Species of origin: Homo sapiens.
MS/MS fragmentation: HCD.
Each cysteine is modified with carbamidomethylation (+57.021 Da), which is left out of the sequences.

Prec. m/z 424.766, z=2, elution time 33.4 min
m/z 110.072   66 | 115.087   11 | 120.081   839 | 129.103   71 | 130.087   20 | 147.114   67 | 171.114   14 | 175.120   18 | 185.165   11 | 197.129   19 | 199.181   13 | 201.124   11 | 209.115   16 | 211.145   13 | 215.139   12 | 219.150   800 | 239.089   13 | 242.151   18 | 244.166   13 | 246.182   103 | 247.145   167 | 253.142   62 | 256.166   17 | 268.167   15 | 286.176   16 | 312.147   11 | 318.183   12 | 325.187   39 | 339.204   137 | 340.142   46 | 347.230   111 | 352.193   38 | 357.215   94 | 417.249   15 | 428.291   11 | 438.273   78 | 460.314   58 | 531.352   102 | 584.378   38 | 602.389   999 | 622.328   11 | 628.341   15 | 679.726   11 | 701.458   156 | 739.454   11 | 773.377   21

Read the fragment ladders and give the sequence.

The precursor's neutral mass is 847.517 Da, given m/z 424.766 and charge 2+.

y series (read from the C-terminus; start 19.018, water plus a proton):
y1 147.114: +128.096 = K
y2 246.182: +99.068 = V
y3 347.230: +101.048 = T
y4 460.314: +113.084 = L/I
y5 531.352: +71.038 = A
y6 602.389: +71.037 = A
y7 701.458: +99.069 = V
How far from the last y ion to MH+? 147.07 = F

b ladder, read from the N-terminal end, beginning with a proton (1.007):
b2 247.145: +246.138 = maybe F + V; order not shown
b3 318.183: +71.038 = A

Calculated mass 847.517 Da; matched peptide FVAALTVK. Note that the steps do not separate L from I.

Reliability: 99%
Assigned peaks: 120.081 immonium F, 129.103 y1-H2O, 130.087 y1-NH3, 147.114 y1, 171.114 VA internal, 197.129 LT-H2O internal, 201.124 TV internal, 215.139 LT internal, 219.150 a2, 242.151 VAA internal, 246.182 y2, 247.145 b2, 256.166 AAL internal, 268.167 ALT-H2O internal, 286.176 ALT internal, 318.183 b3, 347.230 y3, 357.215 AALT internal, 460.314 y4, 531.352 y5, 584.378 y6-H2O, 602.389 y6, 701.458 y7